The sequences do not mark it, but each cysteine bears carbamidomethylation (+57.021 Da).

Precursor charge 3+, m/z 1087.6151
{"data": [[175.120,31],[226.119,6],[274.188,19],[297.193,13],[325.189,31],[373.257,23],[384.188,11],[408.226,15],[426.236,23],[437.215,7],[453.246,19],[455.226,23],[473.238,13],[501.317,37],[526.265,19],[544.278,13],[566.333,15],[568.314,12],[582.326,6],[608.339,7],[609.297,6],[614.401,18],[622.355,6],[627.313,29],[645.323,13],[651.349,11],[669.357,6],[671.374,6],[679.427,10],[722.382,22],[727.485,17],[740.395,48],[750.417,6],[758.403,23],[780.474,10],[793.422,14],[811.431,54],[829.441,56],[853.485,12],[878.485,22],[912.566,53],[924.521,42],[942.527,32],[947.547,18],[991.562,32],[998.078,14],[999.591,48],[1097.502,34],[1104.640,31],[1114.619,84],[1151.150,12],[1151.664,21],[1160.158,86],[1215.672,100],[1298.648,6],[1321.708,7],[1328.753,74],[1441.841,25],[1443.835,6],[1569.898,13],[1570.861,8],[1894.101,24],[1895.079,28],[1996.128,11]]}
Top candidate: SAAATAATLALPAGVTPVQQILTN[Deamidated]SGQLLQVVR - very strong, 99%
Elemental formula: C143H246N40O46
Monoisotopic mass: 3259.8140 Da
Mass error: +2.9 ppm
Share of listed intensity explained: 76%
Source protein: Transcription initiation factor IIA subunit 1 (GTF2A1, P52655)
Protein's organism: Homo sapiens
Neutral mass: 3259.823 Da
Matched peaks:
- y(11), 1215.672
- y(22)^2, 1160.158
- y(10), 1114.619
- y(12), 1328.753
- b(10), 829.441
- b(10)-H2O, 811.431
- y(8), 912.566
- b(9)-H2O, 740.395
- y(9), 999.591
- b(11)-H2O, 924.521
- y(4), 501.317
- b(11), 942.527
- y(1), 175.120
- int(PVQ), 325.189
- b(8)-H2O, 627.313
- y(13), 1441.841
- y(17), 1894.101
- y(3), 373.257
- int(TPVQ), 426.236
- b(9), 758.403
- b(6)-H2O, 455.226
- int(PVQQ), 453.246
- b(7)-H2O, 526.265
- y(2), 274.188
- y(17)^2, 947.547
- y(5), 614.401
- y(6), 727.485
- int(PVQQI), 566.333
- y(18)^2, 998.078
- b(7), 544.278
- b(8), 645.323
- y(14), 1569.898
- b(6), 473.238
- y(22)-H2O^2, 1151.150
- b(5)-H2O, 384.188
- y(11)^2, 608.339
- int(PAG), 226.119

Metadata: Origin (species): Homo sapiens. Precursor fragmentation: HCD.